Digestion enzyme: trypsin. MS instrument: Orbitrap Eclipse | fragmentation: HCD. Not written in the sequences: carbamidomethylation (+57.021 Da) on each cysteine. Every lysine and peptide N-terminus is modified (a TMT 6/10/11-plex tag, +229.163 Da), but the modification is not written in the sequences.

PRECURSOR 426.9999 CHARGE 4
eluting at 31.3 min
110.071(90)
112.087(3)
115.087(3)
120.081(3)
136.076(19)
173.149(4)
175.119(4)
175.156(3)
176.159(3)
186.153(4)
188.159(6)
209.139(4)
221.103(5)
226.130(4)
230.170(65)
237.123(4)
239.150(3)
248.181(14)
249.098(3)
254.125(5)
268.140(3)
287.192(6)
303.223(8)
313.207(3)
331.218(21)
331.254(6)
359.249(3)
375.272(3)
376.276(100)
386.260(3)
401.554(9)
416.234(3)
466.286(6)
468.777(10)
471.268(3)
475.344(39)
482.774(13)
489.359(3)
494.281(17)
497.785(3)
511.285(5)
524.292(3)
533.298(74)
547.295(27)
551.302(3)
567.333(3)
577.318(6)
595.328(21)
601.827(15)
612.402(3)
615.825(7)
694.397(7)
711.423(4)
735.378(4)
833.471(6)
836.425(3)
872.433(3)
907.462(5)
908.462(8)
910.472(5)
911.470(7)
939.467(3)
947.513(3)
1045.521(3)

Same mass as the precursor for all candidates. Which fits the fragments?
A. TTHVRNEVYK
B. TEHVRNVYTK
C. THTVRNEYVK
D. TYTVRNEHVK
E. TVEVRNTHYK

Answer: D (TYTVRNEHVK). Match counts for b and y ions: 2 for A, 3 for B, 4 for C, 10 for D and 3 for E.

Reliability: 99%
Marked peaks:
- 376.276: y_1
- 475.344: y_2
- 612.402: y_3
- 331.218: b_1
- 494.281: b_2
- 595.328: b_3
- 694.397: b_4
- 482.774: b_6++
- 547.295: b_7++
- 615.825: b_8++
- 359.249: y_1-NH3
- 497.785: y_6-NH3++
- 577.318: b_3-H2O
- 833.471: b_5-NH3
- 947.513: b_6-NH3
- 303.223: a_1
- 466.286: a_2
- 567.333: a_3
- 471.268: internal TVRN
- 110.071: imm. H
- 112.087: imm. R-NH3
- 136.076: imm. Y
- 230.170: cleaved tag